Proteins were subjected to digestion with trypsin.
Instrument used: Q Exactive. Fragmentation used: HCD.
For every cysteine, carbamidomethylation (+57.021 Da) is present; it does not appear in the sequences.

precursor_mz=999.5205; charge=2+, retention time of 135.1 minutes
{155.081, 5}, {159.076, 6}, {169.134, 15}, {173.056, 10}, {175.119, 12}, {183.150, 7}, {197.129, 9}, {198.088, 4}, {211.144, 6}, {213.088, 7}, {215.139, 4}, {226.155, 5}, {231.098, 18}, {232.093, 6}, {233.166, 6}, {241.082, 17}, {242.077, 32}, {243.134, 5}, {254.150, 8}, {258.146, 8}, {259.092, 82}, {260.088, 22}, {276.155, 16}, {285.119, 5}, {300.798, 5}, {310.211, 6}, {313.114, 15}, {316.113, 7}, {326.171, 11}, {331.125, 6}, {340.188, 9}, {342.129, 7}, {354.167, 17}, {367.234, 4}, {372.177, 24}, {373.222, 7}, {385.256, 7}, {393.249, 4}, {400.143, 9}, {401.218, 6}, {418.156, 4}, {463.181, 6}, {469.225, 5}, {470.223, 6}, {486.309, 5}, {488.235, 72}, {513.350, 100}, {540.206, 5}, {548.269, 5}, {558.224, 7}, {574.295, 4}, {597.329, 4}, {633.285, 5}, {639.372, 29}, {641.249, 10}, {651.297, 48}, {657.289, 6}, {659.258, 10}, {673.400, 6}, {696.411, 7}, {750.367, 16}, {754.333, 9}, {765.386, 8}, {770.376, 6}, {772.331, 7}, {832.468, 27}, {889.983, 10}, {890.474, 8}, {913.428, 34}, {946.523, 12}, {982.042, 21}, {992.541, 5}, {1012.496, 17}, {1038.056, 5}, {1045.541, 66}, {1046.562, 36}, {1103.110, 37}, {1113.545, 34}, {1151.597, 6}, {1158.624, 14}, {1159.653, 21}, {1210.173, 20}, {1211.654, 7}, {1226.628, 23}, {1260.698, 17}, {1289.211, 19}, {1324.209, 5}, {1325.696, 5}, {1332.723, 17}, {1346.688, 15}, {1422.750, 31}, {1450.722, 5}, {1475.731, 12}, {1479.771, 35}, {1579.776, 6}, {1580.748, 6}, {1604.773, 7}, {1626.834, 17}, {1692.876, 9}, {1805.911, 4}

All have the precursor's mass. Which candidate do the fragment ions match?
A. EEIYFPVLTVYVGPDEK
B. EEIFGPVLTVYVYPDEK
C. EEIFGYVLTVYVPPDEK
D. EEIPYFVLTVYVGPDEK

Result: B, EEIFGPVLTVYVYPDEK. b and y ions matched in the spectrum: 5 for A, 14 for B, 8 for C and 7 for D.

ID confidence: 90%
Ions assigned:
a2 231.098
b2-18 241.082
int. GPV 254.150
y2-18 258.146
b2 259.092
y2 276.155
int. PVL 310.211
int. PDE 342.129
b3-18 354.167
int. GPVL 367.234
b3 372.177
int. FGPV 401.218
y4-18 470.223
y4 488.235
y9-18^2 548.269
y5-18 633.285
y5 651.297
y6 750.367
y7 913.428
y8 1012.496
y9 1113.545
y10 1226.628
y11 1325.696
y12 1422.750
y13 1479.771
y14 1626.834